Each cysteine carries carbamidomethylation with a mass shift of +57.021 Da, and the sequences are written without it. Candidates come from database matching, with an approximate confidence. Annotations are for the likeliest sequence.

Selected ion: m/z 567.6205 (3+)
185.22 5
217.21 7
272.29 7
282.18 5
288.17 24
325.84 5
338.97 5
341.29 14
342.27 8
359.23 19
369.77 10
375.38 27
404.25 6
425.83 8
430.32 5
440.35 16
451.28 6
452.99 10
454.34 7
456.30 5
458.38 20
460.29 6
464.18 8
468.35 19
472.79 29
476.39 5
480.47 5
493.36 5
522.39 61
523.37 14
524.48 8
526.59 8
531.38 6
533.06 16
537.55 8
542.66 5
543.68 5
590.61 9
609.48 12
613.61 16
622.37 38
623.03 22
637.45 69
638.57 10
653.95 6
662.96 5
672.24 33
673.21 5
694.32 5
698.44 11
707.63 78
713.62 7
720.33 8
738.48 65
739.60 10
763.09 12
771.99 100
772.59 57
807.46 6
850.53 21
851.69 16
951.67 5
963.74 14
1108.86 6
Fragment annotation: 375.38: y3 +SLR, 522.39: y4 +F, 637.45: y5 +D, 738.48: y6 +T, 369.77: y6(2+), 537.55: y9(2+) +E[Cation:Na]AL, 622.37: y11(2+) +LG, 672.24: y12(2+) +V, 771.99: y14(2+) +EA, 807.46: y15(2+) +A, 359.23: b4, 458.38: b5 +V, 850.53: b9, 425.83: b9(2+), 533.06: b11(2+) +LT, 590.61: b12(2+) +D, 452.99: y8-18(2+), 613.61: y11-18(2+), 662.96: y12-18(2+), 763.09: y14-18(2+), 341.29: b4-18, 440.35: b5-18, 430.32: a5, 288.17: b3 or y2, 698.44: b14-18(2+) or y13-18(2+), 707.63: y13(2+) or b14(2+), 523.37: y4 13C, 638.57: y5 13C, 739.60: y6 13C
Candidates:
1. SAEAVLGEALTDFSLR and a sodium ion in place of a proton (+21.982 Da), position not fixed by the fragments 0.90
Precursor neutral mass: 1699.840 Da

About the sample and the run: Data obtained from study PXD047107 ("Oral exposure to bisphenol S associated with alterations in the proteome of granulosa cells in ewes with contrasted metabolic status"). The material is from Ovis aries. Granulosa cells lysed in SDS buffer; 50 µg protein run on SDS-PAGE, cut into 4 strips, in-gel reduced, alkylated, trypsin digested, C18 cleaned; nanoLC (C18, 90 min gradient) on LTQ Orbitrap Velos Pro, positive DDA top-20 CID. Recorded for this sample: strain: Ile-de-France; material: granulosa cells from preovulatory follicles; fraction: gel band 1. The protease used was trypsin. Mass spectrometer used: LTQ Orbitrap Velos. Low-resolution MS/MS; allow 0.5 m/z on fragment masses.